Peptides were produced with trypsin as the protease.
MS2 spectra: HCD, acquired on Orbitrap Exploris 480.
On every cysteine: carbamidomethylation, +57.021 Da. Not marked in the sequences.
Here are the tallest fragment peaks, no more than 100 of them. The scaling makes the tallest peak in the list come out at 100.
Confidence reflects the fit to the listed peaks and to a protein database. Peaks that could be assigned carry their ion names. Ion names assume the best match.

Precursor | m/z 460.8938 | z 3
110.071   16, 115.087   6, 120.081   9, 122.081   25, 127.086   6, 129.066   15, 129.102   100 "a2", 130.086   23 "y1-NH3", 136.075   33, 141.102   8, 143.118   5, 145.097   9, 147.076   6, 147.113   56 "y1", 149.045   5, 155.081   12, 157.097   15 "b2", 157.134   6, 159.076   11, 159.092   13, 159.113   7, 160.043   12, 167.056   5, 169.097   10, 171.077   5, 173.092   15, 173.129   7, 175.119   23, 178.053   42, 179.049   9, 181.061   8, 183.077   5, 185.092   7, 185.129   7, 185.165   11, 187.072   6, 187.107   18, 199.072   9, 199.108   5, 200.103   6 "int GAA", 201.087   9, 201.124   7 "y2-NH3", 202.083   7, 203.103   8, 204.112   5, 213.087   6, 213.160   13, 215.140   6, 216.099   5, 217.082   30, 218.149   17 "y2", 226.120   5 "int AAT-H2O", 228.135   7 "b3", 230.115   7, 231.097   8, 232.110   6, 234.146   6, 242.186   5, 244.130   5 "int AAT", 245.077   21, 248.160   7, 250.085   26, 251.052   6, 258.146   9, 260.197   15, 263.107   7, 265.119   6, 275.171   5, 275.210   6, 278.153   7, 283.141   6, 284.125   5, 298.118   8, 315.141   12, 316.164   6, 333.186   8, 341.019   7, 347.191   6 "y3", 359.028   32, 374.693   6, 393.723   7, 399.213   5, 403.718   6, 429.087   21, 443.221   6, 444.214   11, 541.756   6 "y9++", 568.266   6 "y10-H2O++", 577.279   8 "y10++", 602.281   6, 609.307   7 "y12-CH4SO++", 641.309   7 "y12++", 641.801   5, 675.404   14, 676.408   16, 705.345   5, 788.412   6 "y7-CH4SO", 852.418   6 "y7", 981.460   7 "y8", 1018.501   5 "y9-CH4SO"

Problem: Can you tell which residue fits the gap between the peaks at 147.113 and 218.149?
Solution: The spacing of 71.036 matches alanine (A), whose residue mass is 71.037.

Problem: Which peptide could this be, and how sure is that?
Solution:
#1 VGAATETEM[+15.9949]KEAK: secure